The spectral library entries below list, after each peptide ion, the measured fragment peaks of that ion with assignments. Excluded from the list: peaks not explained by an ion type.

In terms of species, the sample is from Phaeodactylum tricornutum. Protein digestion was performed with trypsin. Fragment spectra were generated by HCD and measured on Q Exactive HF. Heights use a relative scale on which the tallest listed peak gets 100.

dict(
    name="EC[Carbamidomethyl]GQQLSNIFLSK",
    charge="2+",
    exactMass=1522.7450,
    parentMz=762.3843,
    moz=[921.534, 808.467, 585.211, 494.296, 457.152, 347.229, 346.119, 329.090, 315.167, 290.080, 272.070, 234.145, 216.133, 147.113, 130.086, 129.103, 120.081, 102.056, 101.072],
    rel=[17, 54, 12, 45, 16, 19, 45, 12, 14, 16, 64, 63, 11, 66, 56, 100, 83, 40, 18],
    label=["y8", "y7", "b5-H2O", "y4", "b4-H2O", "y3", "C[Carbamidomethyl]GQ internal", "b3-H2O", "LSN internal", "b2", "b2-H2O", "y2", "y2-H2O", "y1", "y1-NH3", "y1-H2O", "F immonium", "a1", "Q immonium"]
)
Assignment confidence: 90%

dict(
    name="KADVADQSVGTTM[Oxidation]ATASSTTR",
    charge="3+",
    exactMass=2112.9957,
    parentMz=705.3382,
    moz=[971.468, 941.428, 914.440, 877.432, 815.395, 794.402, 723.363, 622.312, 600.304, 551.277, 315.164, 286.138, 249.089, 244.093, 243.135, 187.108, 187.072, 175.119, 173.092, 159.076, 155.082, 101.071],
    rel=[14, 20, 18, 13, 38, 100, 89, 96, 19, 52, 12, 11, 13, 11, 10, 9, 11, 74, 13, 10, 11, 10],
    label=["b10", "y9", "b9", "y9-CH4SO", "b8", "y8", "y7", "y6", "b6", "y5", "b3", "ADV internal", "TM[Oxidation] internal", "DQ internal", "b5²⁺", "SV internal", "AD internal", "y1", "AT internal", "GT internal", "AT-H2O internal", "Q immonium"]
)
Assignment confidence: 99%

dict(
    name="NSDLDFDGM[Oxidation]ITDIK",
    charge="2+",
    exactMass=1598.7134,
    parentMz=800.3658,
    moz=[1219.614, 1170.540, 991.505, 793.413, 476.269, 375.221, 317.108, 300.082, 299.099, 260.197, 202.083, 185.056, 184.072, 174.087, 147.113, 130.086, 129.103, 120.081],
    rel=[16, 10, 13, 16, 28, 9, 57, 12, 13, 17, 100, 37, 11, 36, 55, 32, 63, 87],
    label=["y11-CH4SO", "y10", "y9-CH4SO", "y7", "y4", "y3", "b3", "b3-NH3", "b3-H2O", "y2", "b2", "b2-NH3", "b2-H2O", "a2", "y1", "y1-NH3", "y1-H2O", "F immonium"]
)
Assignment confidence: 99%

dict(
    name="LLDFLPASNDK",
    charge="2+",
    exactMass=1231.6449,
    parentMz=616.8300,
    moz=[744.384, 631.305, 614.279, 534.254, 485.200, 463.213, 376.185, 370.171, 342.203, 263.103, 262.138, 256.129, 235.107, 229.117, 227.176, 201.123, 199.180, 169.098, 147.113, 141.103, 130.086, 129.102, 120.081],
    rel=[8, 100, 9, 6, 10, 20, 25, 6, 33, 21, 7, 4, 9, 6, 10, 8, 61, 9, 34, 6, 26, 28, 51],
    label=["y7", "y6", "y6-NH3", "y5", "PASND internal", "y4", "y3", "PASN internal", "b3", "DF internal", "y2", "PAS internal", "DF-CO internal", "LD internal", "b2", "LD-CO internal", "a2", "PA internal", "y1", "PA-CO internal", "y1-NH3", "y1-H2O", "F immonium"]
)
Assignment confidence: 99%

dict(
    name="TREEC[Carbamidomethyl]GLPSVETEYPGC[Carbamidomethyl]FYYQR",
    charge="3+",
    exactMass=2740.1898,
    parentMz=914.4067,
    moz=[1488.659, 1483.630, 1258.568, 1254.560, 1253.554, 1090.479, 1030.443, 1012.443, 993.425, 936.408, 846.378, 818.385, 776.367, 733.291, 629.298, 545.739, 413.202, 330.166, 175.119, 136.076, 133.043, 120.081, 102.055],
    rel=[8, 6, 8, 21, 21, 100, 8, 8, 25, 7, 73, 31, 7, 17, 18, 17, 16, 18, 56, 40, 6, 21, 18],
    label=["b13", "y11", "b11", "y9 M+1", "y9", "y8", "b9", "b9-H2O", "y7", "y6", "b7", "a7", "y5", "b6", "y4", "y8²⁺", "PSVE internal", "VET internal", "y1", "Y immonium", "C(cam) immonium", "F immonium", "E immonium"]
)
Assignment confidence: 98%

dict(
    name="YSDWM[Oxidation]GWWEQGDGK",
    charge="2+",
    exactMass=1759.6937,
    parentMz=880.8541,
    moz=[1062.459, 633.286, 615.279, 504.243, 487.215, 486.234, 391.143, 389.146, 376.183, 366.130, 348.119, 302.115, 274.119, 251.102, 223.108, 204.134, 186.124, 159.092, 147.113, 136.076, 130.087, 129.103, 101.071],
    rel=[33, 23, 20, 9, 30, 10, 6, 6, 27, 18, 10, 8, 17, 7, 8, 35, 9, 54, 22, 100, 8, 41, 6],
    label=["y9", "y6", "y6-H2O", "y5", "y5-NH3", "y5-H2O", "WM[Oxidation]G internal", "SDW internal", "y4", "b3", "b3-H2O", "DW internal", "DW-CO internal", "b2", "a2", "y2", "y2-H2O", "W immonium", "y1", "Y immonium", "y1-NH3", "y1-H2O", "Q immonium"]
)
Assignment confidence: 99%